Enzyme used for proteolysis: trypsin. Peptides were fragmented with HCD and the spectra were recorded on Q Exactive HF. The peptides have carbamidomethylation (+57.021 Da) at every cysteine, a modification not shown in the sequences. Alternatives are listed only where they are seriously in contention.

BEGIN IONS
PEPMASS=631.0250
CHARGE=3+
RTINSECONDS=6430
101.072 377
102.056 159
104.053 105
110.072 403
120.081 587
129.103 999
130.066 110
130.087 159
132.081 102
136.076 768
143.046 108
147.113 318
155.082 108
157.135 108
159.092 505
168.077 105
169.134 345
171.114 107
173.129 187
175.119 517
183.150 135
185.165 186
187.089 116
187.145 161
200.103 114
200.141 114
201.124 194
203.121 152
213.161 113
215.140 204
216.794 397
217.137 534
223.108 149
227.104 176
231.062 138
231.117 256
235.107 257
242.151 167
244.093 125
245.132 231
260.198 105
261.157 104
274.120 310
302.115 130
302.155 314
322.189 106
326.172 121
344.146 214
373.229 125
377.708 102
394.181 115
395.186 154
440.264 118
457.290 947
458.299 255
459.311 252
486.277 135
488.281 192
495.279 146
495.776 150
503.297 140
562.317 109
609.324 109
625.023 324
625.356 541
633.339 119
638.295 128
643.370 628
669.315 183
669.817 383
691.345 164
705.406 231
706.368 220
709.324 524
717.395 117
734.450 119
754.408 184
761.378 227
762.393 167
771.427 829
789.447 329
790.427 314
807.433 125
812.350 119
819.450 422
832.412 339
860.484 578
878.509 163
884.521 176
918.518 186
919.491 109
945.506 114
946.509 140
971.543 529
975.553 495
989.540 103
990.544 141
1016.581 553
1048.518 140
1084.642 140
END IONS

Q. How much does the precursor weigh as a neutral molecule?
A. (m/z − 1.00728) × 3 = 1890.053 Da.

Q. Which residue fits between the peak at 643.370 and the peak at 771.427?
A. The peaks are 128.057 apart, matching glutamine (Q) with residue mass 128.059.

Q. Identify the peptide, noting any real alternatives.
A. {"QGPAKPEVLSIQWPGKR": 0.99}

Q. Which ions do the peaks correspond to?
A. {"101.072": "a1", "102.056": "immonium E", "159.092": "immonium W", "168.077": "b2-H2O", "175.119": "y1", "322.189": "y5++", "326.172": "int(PEV)", "377.708": "y6-NH3++", "440.264": "y4-NH3", "457.290": "y4", "486.277": "y8++", "495.279": "b10-H2O++", "495.776": "b10-H2O++ isotope", "625.023": "parent-H2O+++", "625.356": "parent-NH3+++", "643.370": "y5", "691.345": "b7-NH3", "705.406": "y12++", "754.408": "y6-NH3", "771.427": "y6", "807.433": "b8", "884.521": "y7", "971.543": "y8", "989.540": "b10-H2O", "990.544": "b10-NH3", "1084.642": "y9"}
Apparently also in the isolation window: GHVTQDAPIPGSPLYTIK/3 at m/z 632.01, with y1 147.113, y2 260.198, b6 638.295, b7 709.324, y6 734.450, y9 975.553